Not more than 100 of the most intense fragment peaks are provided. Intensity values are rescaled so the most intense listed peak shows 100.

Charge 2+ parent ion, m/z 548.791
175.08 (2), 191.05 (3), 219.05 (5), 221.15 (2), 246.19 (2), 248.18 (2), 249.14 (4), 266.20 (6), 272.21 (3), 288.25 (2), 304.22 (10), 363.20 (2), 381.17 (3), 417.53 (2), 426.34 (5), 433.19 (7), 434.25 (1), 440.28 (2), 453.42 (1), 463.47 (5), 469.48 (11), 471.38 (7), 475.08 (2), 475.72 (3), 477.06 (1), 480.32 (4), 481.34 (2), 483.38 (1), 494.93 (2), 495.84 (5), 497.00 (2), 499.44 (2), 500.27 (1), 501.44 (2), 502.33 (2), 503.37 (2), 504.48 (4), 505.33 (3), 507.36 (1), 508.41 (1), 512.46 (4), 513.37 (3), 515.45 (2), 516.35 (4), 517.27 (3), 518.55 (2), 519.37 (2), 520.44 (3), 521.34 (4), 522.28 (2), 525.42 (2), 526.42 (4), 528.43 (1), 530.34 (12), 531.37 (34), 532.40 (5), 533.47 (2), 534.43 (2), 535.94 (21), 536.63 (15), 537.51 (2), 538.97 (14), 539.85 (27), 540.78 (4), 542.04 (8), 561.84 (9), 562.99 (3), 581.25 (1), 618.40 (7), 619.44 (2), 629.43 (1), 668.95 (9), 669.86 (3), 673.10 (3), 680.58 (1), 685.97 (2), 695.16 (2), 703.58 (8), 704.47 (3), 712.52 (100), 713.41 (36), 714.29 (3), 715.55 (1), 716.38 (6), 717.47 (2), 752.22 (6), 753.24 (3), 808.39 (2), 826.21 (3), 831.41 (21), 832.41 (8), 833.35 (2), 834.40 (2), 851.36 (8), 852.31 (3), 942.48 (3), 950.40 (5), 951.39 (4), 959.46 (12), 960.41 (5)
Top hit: HQDSIGNVVK (firm)
PTMs: none | Backbone bonds with an ion: 7 of 9 | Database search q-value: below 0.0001 | Observed mass: 1095.567 Da | Residues whose order the peaks leave open: S4-I5, G6-N7
Fragment ions: 246.19 -> y(2), 249.14 -> b(2)-17, 266.20 -> b(2), 381.17 -> b(3), 516.35 -> y(5), 539.85 -> parent-18^2, 716.38 -> y(7), 717.47 -> y(7) isotope, 752.22 -> b(7), 753.24 -> b(7) isotope, 831.41 -> y(8), 832.41 -> y(8) isotope, 851.36 -> b(8), 852.31 -> b(8) isotope, 942.48 -> y(9)-17, 950.40 -> b(9), 951.39 -> b(9) isotope, 959.46 -> y(9), 960.41 -> y(9) isotope

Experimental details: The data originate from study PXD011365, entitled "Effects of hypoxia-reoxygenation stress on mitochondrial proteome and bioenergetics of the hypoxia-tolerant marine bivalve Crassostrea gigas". Sample origin: Magallana gigas. Sample conditions: material: gill mitochondria; extract: phosphoprotein-enriched mitochondrial proteins. Cleavage enzyme: trypsin. Low-resolution MS/MS; allow 0.5 m/z on fragment masses.